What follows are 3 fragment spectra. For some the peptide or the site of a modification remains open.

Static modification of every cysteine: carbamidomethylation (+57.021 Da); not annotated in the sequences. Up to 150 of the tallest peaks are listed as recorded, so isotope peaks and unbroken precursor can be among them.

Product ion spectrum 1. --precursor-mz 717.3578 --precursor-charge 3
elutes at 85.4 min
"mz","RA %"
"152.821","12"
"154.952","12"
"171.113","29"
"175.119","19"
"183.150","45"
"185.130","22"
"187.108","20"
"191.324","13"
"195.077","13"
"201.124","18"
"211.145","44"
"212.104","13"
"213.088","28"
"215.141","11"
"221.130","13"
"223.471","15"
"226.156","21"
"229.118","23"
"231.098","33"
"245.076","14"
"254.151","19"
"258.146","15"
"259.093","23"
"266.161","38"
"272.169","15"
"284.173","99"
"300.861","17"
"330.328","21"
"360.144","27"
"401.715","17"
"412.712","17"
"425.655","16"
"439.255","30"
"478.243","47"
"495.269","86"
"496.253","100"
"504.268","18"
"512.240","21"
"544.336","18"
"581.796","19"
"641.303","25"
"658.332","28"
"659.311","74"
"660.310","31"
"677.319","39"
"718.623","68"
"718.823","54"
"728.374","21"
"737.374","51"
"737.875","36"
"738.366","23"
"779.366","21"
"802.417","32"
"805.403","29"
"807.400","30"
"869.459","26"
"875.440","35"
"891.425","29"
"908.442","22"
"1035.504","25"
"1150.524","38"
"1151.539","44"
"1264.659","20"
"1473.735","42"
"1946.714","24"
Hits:
1) LGTEEFPLIDQ[Deamidated]TFYPNHK (highly likely, 95%)
Explained peaks:
171.113,b2
183.150,internal PL-CO
201.124,internal ID-CO
211.145,internal PL
212.104,internal PN
213.088,internal TE-H2O
229.118,internal ID
231.098,internal TE
245.076,internal DQ[Deamidated]
254.151,b3-H2O
259.093,internal EE
266.161,y2-H2O
284.173,y2
360.144,internal TEE
439.255,internal PLID
478.243,y4-NH3
495.269,y4
512.240,b5-H2O
641.303,y5-NH3
658.332,y5
659.311,b6-H2O
660.310,b6-H2O M+1
677.319,b6
728.374,y12-H2O^2
737.374,y12^2
737.875,y12^2 M+1
805.403,y6
875.440,y14^2
1035.504,y8
1150.524,y9
1473.735,y12

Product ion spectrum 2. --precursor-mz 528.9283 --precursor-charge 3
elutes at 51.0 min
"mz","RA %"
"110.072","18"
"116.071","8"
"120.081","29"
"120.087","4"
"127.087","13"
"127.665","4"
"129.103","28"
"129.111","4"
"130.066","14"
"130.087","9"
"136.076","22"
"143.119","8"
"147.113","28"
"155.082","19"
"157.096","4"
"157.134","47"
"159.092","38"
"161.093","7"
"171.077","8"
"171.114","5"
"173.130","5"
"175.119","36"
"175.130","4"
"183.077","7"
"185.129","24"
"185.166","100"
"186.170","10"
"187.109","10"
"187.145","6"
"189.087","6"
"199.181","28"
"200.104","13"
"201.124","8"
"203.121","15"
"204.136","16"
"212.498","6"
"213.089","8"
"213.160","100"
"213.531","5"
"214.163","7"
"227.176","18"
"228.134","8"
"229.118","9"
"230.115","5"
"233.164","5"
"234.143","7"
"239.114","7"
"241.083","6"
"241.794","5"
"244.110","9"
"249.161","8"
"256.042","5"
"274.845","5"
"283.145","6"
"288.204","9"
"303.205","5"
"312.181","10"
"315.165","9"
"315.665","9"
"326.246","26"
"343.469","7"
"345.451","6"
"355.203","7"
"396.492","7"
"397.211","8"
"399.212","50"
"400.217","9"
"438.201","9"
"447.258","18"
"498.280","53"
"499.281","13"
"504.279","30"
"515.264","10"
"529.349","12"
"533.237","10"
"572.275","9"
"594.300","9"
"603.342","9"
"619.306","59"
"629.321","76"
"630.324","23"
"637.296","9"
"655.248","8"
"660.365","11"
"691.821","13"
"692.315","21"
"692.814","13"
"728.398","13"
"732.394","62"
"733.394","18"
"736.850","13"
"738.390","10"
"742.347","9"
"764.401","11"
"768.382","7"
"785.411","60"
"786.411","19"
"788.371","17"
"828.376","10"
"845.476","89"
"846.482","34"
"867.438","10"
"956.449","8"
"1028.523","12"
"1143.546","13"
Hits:
1) [Carbamyl]-LAQSNGWGVMVSHR (more likely than not, 80%)
Explained peaks:
110.072,imm. H
129.103,a1
157.096,b1
159.092,imm. W
175.119,y1
228.134,b2
312.181,y2
315.165,y5^2
399.212,y3
400.217,y3 M+1
498.280,y4
499.281,y4 M+1
629.321,y5
630.324,y5 M+1
728.398,y6
768.382,y7-NH3
785.411,y7
786.411,y7 M+1
956.449,b9
1028.523,y9

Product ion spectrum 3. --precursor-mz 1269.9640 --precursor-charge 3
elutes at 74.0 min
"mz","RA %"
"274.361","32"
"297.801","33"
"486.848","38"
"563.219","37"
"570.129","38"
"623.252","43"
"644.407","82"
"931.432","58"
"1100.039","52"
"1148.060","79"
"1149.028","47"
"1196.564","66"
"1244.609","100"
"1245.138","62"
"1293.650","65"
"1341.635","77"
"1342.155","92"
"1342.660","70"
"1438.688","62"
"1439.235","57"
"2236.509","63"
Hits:
1) ALDEVTSSQPPPPPPPPPPTQEAQETTPSLDEELSK with an M+1 precursor (less likely, 25%)
2) ALDEVTSSQPPPPPPPPPPTQEAQ[Deamidated]ETTPSLDEELSK (less likely, 15%)
3) ALDEVTSSQPPPPPPPPPPTQ[Deamidated]EAQETTPSLDEELSK (less likely, 10%)
Explained peaks under the best match:
931.432,b9
1244.609,y23^2
1341.635,y25^2
1438.688,y27^2

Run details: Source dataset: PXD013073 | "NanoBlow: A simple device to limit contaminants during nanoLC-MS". The biological source of the sample is Mus musculus. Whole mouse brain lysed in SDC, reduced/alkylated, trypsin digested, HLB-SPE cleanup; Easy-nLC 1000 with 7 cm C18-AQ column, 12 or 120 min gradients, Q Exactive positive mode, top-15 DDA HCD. enzyme=trypsin. For these measurements the instrument was Q Exactive and fragmentation was done by HCD.